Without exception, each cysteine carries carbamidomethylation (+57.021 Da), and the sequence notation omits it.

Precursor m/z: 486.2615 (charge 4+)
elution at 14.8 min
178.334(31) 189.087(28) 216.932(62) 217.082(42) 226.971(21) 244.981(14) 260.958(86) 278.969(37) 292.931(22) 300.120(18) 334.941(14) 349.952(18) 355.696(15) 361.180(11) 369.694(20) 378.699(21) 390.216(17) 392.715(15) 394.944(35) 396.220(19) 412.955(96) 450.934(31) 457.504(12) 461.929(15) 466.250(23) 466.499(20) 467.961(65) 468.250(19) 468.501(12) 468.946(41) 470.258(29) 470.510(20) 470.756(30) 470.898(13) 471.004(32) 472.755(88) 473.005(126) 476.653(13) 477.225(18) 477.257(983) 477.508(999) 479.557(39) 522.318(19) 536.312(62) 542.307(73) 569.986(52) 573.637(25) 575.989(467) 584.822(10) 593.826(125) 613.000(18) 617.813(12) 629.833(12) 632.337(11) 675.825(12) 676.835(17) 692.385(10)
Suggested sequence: DTTNKPVDTSRPTVVSPK
Chance of being right: 60%
Runners-up: anything else 40%
Assignments: a2 189.09, b2 217.08, b3-H2O 300.12, b7-H2O++ 369.69, b7++ 378.70, y11+++ 396.22, y17++++ 457.50, y10++ 536.31, y15+++ 542.31, y16+++ 575.99, y11-H2O++ 584.82, y11++ 593.83

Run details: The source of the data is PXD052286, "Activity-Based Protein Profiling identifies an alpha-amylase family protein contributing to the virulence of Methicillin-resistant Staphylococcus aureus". Organism: Staphylococcus aureus. Conditions of this sample: strain: USA300 JE2; material: cells; medium: tryptic soy agar with 100 mM MgCl2; time: 24 h growth; extract: streptavidin enrichment of probe-labelled proteins. Digestion was done with trypsin. Peptides were fragmented with CID and the spectra were recorded on LTQ Orbitrap.